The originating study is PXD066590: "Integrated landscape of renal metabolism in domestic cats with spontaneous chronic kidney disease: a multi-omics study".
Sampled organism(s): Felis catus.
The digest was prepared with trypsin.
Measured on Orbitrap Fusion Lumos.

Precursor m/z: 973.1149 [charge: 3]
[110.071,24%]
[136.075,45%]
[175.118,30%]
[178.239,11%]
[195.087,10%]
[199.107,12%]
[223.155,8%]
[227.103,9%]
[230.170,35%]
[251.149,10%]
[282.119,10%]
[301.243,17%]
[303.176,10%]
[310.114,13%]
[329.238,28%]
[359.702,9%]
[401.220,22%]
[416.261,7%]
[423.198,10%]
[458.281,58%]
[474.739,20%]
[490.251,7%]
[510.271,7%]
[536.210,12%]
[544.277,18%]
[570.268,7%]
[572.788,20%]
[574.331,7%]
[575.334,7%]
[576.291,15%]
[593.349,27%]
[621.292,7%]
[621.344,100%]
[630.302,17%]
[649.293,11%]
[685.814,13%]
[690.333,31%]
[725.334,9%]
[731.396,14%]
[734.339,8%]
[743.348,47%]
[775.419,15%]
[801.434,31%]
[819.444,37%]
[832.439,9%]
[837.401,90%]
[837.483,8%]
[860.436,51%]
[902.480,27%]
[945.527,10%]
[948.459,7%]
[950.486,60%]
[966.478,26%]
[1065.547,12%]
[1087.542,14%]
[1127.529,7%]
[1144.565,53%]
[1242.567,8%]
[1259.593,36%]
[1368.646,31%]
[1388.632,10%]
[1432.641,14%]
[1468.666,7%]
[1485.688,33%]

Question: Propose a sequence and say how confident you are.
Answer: [TMT6plex]-VEYPTM[Oxidation]YSTDPEN[Deamidated]GHLFNC[Carbamidomethyl]IQR (secure, 99%)

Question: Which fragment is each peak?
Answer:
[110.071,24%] Imm-H
[136.075,45%] Imm-Y
[175.118,30%] y1
[178.239,11%] ?
[195.087,10%] int(GH)
[199.107,12%] int(PT)
[223.155,8%] int(HL-CO)
[227.103,9%] int(PE)
[230.170,35%] intact tag
[251.149,10%] int(HL)
[282.119,10%] ?
[301.243,17%] a1
[303.176,10%] y2
[310.114,13%] int(N[Deamidated]GH)
[329.238,28%] b1
[359.702,9%] ?
[401.220,22%] ?
[416.261,7%] y3
[423.198,10%] int(N[Deamidated]GHL)
[458.281,58%] b2
[474.739,20%] ?
[490.251,7%] ?
[510.271,7%] ?
[536.210,12%] int(PEN[Deamidated]GH)
[544.277,18%] y8^2
[570.268,7%] ?
[572.788,20%] y9^2
[574.331,7%] ?
[575.334,7%] ?
[576.291,15%] y4
[593.349,27%] a3
[621.292,7%] ?
[621.344,100%] b3
[630.302,17%] y10^2
[649.293,11%] int(PEN[Deamidated]GHL)
[685.814,13%] y11-H2O^2
[690.333,31%] y5
[725.334,9%] ?
[731.396,14%] ?
[734.339,8%] y12-H2O^2
[743.348,47%] y12^2
[775.419,15%] ?
[801.434,31%] b5-H2O
[819.444,37%] b5
[832.439,9%] ?
[837.401,90%] y6
[837.483,8%] ?
[860.436,51%] ?
[902.480,27%] b6-CH4SO
[945.527,10%] ?
[948.459,7%] ?
[950.486,60%] y7
[966.478,26%] b6
[1065.547,12%] b7-CH4SO
[1087.542,14%] y8
[1127.529,7%] y9-NH3
[1144.565,53%] y9
[1242.567,8%] y10-NH3
[1259.593,36%] y10
[1368.646,31%] b10-CH4SO
[1388.632,10%] y11
[1432.641,14%] b10
[1468.666,7%] y12-NH3
[1485.688,33%] y12